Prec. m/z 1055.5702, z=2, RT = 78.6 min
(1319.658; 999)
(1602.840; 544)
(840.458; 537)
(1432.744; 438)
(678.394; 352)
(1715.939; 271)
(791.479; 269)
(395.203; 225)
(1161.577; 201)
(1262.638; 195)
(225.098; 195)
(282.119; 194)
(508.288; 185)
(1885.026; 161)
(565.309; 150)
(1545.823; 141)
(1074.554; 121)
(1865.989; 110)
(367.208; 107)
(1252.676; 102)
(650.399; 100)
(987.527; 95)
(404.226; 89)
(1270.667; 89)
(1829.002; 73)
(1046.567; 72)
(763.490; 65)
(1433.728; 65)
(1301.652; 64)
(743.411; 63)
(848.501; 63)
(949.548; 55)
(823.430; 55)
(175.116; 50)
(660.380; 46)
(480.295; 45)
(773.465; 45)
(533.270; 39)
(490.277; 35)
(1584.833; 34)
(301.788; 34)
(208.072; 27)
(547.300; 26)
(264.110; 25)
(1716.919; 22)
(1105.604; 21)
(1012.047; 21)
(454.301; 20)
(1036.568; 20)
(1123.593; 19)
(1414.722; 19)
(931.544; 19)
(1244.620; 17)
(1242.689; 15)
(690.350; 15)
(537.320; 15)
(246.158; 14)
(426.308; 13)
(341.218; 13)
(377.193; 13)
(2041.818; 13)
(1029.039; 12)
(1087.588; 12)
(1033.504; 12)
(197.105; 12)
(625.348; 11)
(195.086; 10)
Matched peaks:
- 1319.658: y(13)
- 1602.840: y(16)
- 840.458: y(8)
- 1432.744: y(14)
- 678.394: b(7)
- 1715.939: y(17)
- 791.479: b(8)
- 395.203: b(4)
- 1161.577: y(11)
- 1262.638: y(12)
- 225.098: b(2)
- 282.119: b(3)
- 508.288: b(5)
- 565.309: b(6)
- 1545.823: y(15)
- 1074.554: y(10)
- 367.208: a(4)
- 1252.676: b(13)-H2O
- 650.399: a(7)
- 987.527: y(9)
- 404.226: y(4)
- 1270.667: b(13)
- 1829.002: y(18)
- 1046.567: p-H2O++
- 1301.652: y(13)-H2O
- 743.411: y(7)
- 848.501: b(9)
- 949.548: b(10)
- 823.430: y(8)-NH3
- 175.116: y(1)
- 660.380: b(7)-H2O
- 480.295: a(5)
- 773.465: b(8)-H2O
- 533.270: y(5)
- 490.277: b(5)-H2O
- 1584.833: y(16)-H2O
- 547.300: b(6)-H2O
- 264.110: b(3)-H2O
- 1105.604: b(12)-H2O
- 1012.047: y(20)++
- 1036.568: b(11)
- 1123.593: b(12)
- 1414.722: y(14)-H2O
- 931.544: b(10)-H2O
- 1244.620: y(12)-H2O
- 1242.689: a(13)
- 246.158: y(2)
- 341.218: internal GLLG
- 377.193: b(4)-H2O
- 197.105: a(2)
- 195.086: internal HG
Putative IDs:
  SHGLLGLLGTSSFPPIESAAR (confidence 0.99)
PTMs: none | Molecular formula: C94H152N26O29 | Theoretical neutral mass: 2109.1219 Da | Precursor error: +1.9 ppm | Intensity explained: 92% | Backbone bonds with an ion: 18 of 20 | Taxon: Sordaria macrospora | Residues whose order the peaks leave open: P15-I16, S18-A19

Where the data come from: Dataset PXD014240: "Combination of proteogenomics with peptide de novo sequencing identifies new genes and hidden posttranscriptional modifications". The biological material was derived from Sordaria macrospora. Recorded for this sample: strain: R19027 (wild type); genotype: wild type; genome: PRJNA391581; material: mycelium; time: 7 days; medium: BMM liquid medium; method: trypsin digestion, pH 8. Protease: trypsin.